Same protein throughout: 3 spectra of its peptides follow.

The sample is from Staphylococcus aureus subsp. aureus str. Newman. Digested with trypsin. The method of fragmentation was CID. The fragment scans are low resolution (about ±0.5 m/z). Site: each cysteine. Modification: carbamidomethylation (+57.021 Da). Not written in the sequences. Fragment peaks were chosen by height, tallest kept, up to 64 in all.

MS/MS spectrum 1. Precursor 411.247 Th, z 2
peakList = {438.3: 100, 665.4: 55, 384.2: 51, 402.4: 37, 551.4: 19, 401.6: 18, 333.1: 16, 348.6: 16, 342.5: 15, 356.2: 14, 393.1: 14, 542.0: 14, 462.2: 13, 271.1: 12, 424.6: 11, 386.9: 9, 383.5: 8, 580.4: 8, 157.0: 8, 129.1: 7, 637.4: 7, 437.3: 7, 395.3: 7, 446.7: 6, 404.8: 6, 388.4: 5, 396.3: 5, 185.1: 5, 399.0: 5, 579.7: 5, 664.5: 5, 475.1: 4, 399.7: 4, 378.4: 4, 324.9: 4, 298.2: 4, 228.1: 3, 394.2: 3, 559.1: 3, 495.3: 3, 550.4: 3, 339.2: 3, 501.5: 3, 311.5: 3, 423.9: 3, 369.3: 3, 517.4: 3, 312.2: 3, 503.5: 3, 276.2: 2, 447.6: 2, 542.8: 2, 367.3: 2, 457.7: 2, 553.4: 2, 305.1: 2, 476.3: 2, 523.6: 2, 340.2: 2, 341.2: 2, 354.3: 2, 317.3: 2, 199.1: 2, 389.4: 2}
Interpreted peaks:
| m/z | ion |
|---|---|
| 129.1 | a2 |
| 157.0 | b2 |
| 185.1 | y1 |
| 271.1 | b3 |
| 333.1 | y6^2 |
| 341.2 | y3 |
| 356.2 | a4 |
| 367.3 | b4-NH3 |
| 384.2 | b4 |
| 402.4 | parent-H2O^2 |
| 438.3 | y4 |
| 551.4 | y5 |
| 637.4 | b7 |
| 665.4 | y6 |
Ranking:
1. GVNLPGVR(+10) (near certain, 99%)

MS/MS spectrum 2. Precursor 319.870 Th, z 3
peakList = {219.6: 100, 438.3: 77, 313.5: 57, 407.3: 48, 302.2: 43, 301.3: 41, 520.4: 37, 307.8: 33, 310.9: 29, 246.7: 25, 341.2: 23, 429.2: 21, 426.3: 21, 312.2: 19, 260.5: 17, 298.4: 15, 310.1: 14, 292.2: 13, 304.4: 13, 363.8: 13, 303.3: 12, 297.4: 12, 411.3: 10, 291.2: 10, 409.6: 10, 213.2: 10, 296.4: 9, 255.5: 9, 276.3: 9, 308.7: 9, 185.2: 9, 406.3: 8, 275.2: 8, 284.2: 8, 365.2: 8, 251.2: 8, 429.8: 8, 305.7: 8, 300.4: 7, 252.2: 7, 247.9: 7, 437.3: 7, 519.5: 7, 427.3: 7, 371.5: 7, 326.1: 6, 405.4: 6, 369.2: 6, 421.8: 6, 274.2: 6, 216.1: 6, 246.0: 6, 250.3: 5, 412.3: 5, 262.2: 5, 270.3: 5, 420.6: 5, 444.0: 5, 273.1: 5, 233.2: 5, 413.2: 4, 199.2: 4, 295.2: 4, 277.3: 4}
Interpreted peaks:
| m/z | ion |
|---|---|
| 185.2 | y1 |
| 219.6 | y4^2 |
| 275.2 | b3-H2O |
| 276.3 | y5^2 or b3-NH3 |
| 284.2 | y2 |
| 341.2 | y3 |
| 407.3 | b4 |
| 411.3 | y8^2 |
| 438.3 | y4 |
| 520.4 | b5 |
Ranking:
1. K(+8)GVNLPGVR(+10) (very likely, 95%)

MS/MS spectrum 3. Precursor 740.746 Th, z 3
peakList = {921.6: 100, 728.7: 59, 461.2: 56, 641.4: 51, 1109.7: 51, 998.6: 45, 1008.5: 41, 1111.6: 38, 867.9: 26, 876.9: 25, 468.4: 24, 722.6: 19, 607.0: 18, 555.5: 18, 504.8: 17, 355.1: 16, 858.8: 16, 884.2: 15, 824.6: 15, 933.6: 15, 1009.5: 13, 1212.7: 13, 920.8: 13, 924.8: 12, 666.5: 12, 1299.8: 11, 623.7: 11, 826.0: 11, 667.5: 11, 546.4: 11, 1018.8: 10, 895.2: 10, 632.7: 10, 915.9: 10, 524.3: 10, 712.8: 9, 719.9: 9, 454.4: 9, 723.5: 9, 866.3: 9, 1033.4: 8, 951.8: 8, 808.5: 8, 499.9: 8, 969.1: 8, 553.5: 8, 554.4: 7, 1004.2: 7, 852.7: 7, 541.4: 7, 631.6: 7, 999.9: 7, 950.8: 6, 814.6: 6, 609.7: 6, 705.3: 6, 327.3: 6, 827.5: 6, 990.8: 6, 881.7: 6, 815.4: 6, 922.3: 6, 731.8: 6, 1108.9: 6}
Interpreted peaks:
| m/z | ion |
|---|---|
| 327.3 | a4 |
| 454.4 | y4 |
| 461.2 | y9^2 |
| 468.4 | b5 |
| 504.8 | y10^2 |
| 546.4 | y11-H2O^2 |
| 553.5 | y5 |
| 555.5 | y11^2 |
| 607.0 | b12^2 |
| 631.6 | y13-H2O^2 |
| 641.4 | b13-H2O^2 |
| 666.5 | y6 |
| 824.6 | y8 |
| 827.5 | b8 |
| 876.9 | y17^2 |
| 884.2 | b18^2 |
| 921.6 | y9 |
| 924.8 | y18-H2O^2 |
| 933.6 | y18^2 |
| 969.1 | b20^2 |
| 998.6 | b10 |
| 1008.5 | y10 |
| 1009.5 | y10 iso1 |
| 1018.8 | y20^2 |
| 1109.7 | y11 |
| 1111.6 | b11 |
| 1212.7 | b12 |
| 1299.8 | b13 |
Ranking:
1. ALGLITEENGITSPSAIVGLEK(+8) (near certain, 99%)

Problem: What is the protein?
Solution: Pyruvate kinase (pyk, Q99TG5).

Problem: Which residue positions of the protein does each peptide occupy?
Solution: KGVNLPGVR (156-164), GVNLPGVR (157-164), ALGLITEENGITSPSAIVGLEK (526-547).

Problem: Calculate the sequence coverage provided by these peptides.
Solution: They cover 31 of 585 residues (5%).